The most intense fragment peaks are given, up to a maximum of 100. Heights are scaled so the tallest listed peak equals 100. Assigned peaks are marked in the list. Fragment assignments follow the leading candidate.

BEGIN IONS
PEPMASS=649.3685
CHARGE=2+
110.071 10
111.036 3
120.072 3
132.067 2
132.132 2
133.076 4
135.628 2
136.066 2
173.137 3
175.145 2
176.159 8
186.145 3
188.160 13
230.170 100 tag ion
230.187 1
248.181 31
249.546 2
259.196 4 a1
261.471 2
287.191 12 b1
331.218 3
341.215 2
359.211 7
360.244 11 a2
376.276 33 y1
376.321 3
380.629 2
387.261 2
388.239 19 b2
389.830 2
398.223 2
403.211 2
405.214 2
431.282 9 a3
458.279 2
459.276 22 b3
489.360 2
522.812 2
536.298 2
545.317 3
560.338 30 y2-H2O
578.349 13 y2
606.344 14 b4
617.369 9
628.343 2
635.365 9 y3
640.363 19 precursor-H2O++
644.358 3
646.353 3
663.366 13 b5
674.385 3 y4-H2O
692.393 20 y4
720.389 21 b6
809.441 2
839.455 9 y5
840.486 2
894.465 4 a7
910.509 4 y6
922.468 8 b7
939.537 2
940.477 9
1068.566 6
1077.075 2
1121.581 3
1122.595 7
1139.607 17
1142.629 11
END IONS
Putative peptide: [TMT6plex]-GTAFGGW[Oxidation]K[TMT6plex]
Conf.: 90%
Alternative assignments: none in contention
PTMs: a TMT 6/10/11-plex tag on the N-terminus, oxidation on W7 and a TMT 6/10/11-plex tag on K8 | Calculated mass: 1296.7232 Da | Precursor mass error: -0.6 ppm | Intensity explained: 65% | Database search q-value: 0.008 | Protein: Alcohol dehydrogenase class-3 (ADH5, P11766) | Protein positions: 316-323 | Taxon: Homo sapiens

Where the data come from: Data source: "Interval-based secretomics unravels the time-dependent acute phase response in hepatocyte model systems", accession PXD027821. The sample was prepared from Homo sapiens. Sample conditions: material: secretome (cell culture supernatant). The sample was digested using trypsin. The instrument was Q Exactive.